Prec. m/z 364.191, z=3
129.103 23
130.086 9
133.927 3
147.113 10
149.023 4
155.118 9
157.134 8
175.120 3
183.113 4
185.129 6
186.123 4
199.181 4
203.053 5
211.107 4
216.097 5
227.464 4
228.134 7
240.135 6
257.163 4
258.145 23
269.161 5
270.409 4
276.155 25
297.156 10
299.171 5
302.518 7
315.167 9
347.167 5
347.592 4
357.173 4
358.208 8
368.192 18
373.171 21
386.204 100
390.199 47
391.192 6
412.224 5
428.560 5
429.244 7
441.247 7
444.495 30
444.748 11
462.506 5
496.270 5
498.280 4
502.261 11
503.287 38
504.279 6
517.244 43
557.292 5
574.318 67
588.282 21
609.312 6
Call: KGEAMALNEK
Confidence in the match: secure
Could also be: none close
Modifications: none
Intensity explained: 73%
Residues whose order the peaks leave open: K1-G2
Fragment annotation:
129.103 23 y1-H2O+
130.086 9 y1-NH3+
133.927 3 n/a
147.113 10 y1+
149.023 4 n/a
155.118 9 n/a
157.134 8 internal AL-CO
175.120 3 n/a
183.113 4 n/a
185.129 6 internal AL
186.123 4 b2+
199.181 4 n/a
203.053 5 n/a
211.107 4 n/a
216.097 5 n/a
227.464 4 n/a
228.134 7 internal LN
240.135 6 n/a
257.163 4 n/a
258.145 23 y2-H2O+
269.161 5 n/a
270.409 4 n/a
276.155 25 y2+
297.156 10 b3-H2O+
299.171 5 internal ALN
302.518 7 n/a
315.167 9 b3+
347.167 5 n/a
347.592 4 n/a
357.173 4 n/a
358.208 8 a4+
368.192 18 b4-H2O+
373.171 21 y3-NH3+
386.204 100 b4+
390.199 47 y3+
391.192 6 n/a
412.224 5 n/a
428.560 5 n/a
429.244 7 n/a
441.247 7 n/a
444.495 30 n/a
444.748 11 n/a
462.506 5 n/a
496.270 5 n/a
498.280 4 n/a
502.261 11 n/a
503.287 38 y4+
504.279 6 n/a
517.244 43 b5+
557.292 5 y5-NH3+
574.318 67 y5+
588.282 21 b6+
609.312 6 n/a

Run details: The sample under study is from Homo sapiens. Enzyme used for proteolysis: trypsin. Acquired with HCD fragmentation.